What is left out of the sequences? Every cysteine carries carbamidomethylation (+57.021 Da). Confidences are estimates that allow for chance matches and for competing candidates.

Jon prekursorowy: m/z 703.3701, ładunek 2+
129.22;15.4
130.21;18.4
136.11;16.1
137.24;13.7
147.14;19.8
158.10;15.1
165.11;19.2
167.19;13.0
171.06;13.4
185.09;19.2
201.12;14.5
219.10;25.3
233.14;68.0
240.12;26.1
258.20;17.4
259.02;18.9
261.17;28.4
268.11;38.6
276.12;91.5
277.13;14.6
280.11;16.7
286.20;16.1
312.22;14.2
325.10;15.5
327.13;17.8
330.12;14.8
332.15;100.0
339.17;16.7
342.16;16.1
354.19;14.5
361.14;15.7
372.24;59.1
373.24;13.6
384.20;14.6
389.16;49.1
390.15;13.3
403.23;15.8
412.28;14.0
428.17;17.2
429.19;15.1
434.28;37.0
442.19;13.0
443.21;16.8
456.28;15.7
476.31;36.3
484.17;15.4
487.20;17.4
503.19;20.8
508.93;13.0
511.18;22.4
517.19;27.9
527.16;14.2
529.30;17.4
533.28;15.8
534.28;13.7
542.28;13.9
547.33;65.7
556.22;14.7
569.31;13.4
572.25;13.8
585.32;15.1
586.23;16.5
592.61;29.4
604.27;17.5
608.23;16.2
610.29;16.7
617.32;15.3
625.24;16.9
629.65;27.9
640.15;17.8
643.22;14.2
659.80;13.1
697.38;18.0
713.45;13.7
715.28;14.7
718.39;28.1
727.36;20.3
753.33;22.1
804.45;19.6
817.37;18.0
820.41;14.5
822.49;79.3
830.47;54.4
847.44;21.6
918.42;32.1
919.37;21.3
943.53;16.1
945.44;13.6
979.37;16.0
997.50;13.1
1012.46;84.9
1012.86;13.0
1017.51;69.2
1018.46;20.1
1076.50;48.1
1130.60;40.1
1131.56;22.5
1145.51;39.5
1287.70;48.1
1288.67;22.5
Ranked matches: {"M(ox)QIVNSQISIEK": "99%"}
Modifications: oxidation on M1 | Mass error: -1.9 ppm | Matched intensity: 23% | Backbone bonds with an ion: 7 of 11 | Protein: branched-chain-amino-acid transaminase (Tery_0889, Q117N4) | Protein's organism: Trichodesmium erythraeum | Residues whose order the peaks leave open: M1-Q2, S6-Q7, S9-E11
Matched peaks: 147.14: y1; 259.02: b2-NH3; 276.12: y2 or b2; 361.14: a3; 372.24: y3-NH3 or b3-NH3; 389.16: b3 or y3; 476.31: y4; 572.25: y5-NH3; 585.32: b5-NH3; 804.45: y7; 817.37: b7; 918.42: y8; 919.37: y8 M+1; 1017.51: y9; 1018.46: y9 M+1; 1130.60: y10; 1131.56: y10 M+1

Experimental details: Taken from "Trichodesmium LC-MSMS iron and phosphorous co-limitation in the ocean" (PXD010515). The biological source of the sample is Trichodesmium erythraeum IMS101. Sample conditions: strain: IMS101. The protein sample was treated with trypsin for digestion. The mass spectrometer used for acquisition was Orbitrap Fusion. Fragment masses are of low resolution, good to about 0.5 m/z.